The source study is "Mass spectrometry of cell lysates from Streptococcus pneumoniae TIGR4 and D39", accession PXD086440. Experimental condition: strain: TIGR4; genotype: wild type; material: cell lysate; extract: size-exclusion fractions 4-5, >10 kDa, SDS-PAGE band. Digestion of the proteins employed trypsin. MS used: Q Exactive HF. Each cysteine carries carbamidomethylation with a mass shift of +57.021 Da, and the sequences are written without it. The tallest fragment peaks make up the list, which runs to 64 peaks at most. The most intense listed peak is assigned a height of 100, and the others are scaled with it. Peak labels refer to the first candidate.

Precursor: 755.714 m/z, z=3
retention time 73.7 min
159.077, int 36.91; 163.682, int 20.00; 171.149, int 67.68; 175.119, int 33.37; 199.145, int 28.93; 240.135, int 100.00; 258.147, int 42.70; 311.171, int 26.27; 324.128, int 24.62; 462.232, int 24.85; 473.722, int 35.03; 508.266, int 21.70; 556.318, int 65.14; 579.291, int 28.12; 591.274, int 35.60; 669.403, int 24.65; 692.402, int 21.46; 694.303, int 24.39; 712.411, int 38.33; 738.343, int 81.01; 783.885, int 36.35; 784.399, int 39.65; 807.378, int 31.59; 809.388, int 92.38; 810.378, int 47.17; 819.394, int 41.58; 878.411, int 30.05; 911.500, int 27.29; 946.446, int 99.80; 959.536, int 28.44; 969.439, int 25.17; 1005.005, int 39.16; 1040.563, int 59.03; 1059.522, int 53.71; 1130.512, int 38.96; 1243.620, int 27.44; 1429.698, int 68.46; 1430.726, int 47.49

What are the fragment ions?
175.119 = y1 +R | 462.232 = y4 +ETG | 591.274 = y5 +E | 738.343 = y6 +F | 809.388 = y7 +A | 946.446 = y8 +H | 473.722 = y8(2+) | 1059.522 = y9 +L | 1429.698 = y13 | 783.885 = y14(2+) +H | 819.394 = y15(2+) +A | 159.077 = b2 +AS | 258.147 = b3 +V | 240.135 = b3-H2O | 311.171 = b4-H2O | 324.128 = int(DAH)

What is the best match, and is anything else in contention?
ASVAALDAHGELALHAFEETGR - 99%

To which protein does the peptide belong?
Aldehyde-alcohol dehydrogenase (adhE, A0A0H2ZM56, Streptococcus pneumoniae), residues 49 to 70.

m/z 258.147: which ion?
The peak at m/z 258.147 is the ion b3, which here means the first 3 residues (ASV), charge 1+.

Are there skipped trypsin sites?
None were missed.